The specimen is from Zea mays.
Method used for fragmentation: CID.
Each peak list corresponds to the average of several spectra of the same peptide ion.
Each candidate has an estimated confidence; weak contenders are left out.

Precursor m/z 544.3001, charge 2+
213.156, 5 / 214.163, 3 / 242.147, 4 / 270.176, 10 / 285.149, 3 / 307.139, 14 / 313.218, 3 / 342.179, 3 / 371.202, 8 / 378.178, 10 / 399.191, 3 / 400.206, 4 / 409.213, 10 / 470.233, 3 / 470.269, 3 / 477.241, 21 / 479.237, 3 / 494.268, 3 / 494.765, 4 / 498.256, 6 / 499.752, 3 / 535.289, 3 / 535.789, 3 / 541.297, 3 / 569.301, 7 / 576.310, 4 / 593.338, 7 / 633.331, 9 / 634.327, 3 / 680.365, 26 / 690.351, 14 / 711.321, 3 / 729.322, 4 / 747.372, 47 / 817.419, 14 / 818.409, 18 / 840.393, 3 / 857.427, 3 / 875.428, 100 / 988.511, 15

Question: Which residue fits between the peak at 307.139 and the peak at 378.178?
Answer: A gap of 71.039 fits alanine (A), residue mass 71.037.

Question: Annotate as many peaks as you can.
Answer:
* 213.156 = b2
* 242.147 = int. LGA
* 270.176 = b3
* 307.139 = y2
* 378.178 = y3
* 477.241 = y4
* 494.268 = b7-18
* 494.765 = y11(2+)
* 535.289 = prec-18(2+)
* 535.789 = prec-18(2+)+i
* 576.310 = y5
* 593.338 = b8-18
* 633.331 = y6
* 634.327 = y6+i
* 690.351 = y7
* 747.372 = y8
* 818.409 = y9
* 875.428 = y10
* 988.511 = y11

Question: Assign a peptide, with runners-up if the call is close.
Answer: VLGAGGGVVAC(+57.02)K
Confidence: 99%

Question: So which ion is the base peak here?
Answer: The identity of the m/z 875.428 peak is y10: the last 10 residues (GAGGGVVACK), charge 1+.

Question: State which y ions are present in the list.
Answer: y2, y3, y4, y5, y6, y7, y8, y9, y10 and y11.